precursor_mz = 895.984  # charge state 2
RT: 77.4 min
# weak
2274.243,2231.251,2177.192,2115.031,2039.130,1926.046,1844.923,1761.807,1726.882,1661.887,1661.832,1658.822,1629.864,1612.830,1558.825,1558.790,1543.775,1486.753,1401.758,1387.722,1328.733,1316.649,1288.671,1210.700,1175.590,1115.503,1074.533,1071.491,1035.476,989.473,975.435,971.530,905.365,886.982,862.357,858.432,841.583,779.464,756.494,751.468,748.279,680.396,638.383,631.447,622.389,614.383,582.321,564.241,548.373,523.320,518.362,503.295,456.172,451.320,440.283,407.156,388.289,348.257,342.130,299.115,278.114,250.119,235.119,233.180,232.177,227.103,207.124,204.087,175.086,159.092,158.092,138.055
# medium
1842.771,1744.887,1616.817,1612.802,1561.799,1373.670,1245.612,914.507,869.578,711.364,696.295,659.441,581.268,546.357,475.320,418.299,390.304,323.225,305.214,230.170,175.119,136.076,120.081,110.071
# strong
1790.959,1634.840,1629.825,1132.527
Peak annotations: {"imm. Y": 136.076, "y1-NH3": 158.092, "y1": 175.119, "cleaved tag": 305.214, "internal PED": 342.130, "a1": 390.304, "internal NYE": 407.156, "b1": 418.299, "internal PEDN": 456.172, "b2": 475.320, "a3": 518.362, "b3": 546.357, "y4-NH3": 564.241, "y4": 581.268, "a4": 631.447, "b4": 659.441, "y5": 696.295, "internal PEDNYE": 748.279, "b5": 756.494, "a6": 841.583, "b6": 869.578, "p-H2O^2+": 886.982, "y7-NH3": 905.365, "y8": 1035.476, "y9-NH3": 1115.503, "y9": 1132.527, "b9": 1210.700, "y10": 1245.612, "y11": 1316.649, "y12": 1373.670, "p": 1790.959}
Ranking:
- [TMTpro]-LGALPLPEDNYER, probability 0.99
PTMs: a TMTpro tag on the N-terminus | Chemical formula: C74[13C]7H128N18[15N]2O25 | Calculated mass: 1789.9535 Da | Share of listed intensity explained: 51% | Bonds covered: 9 of 12 | Protein's organism: Rattus norvegicus | Residues whose order the peaks leave open: P7-E8, N10-E12

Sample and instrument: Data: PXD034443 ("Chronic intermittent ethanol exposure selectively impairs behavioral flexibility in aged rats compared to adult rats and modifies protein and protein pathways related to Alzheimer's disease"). Source organism: Rattus norvegicus. Experimental condition: material: hippocampus; time: young adult (8 weeks old at start); tmt mix: ethanol gavage and water gavage rats; fraction: 24. The protease used was trypsin. What were the spectra measured on? Q Exactive HF.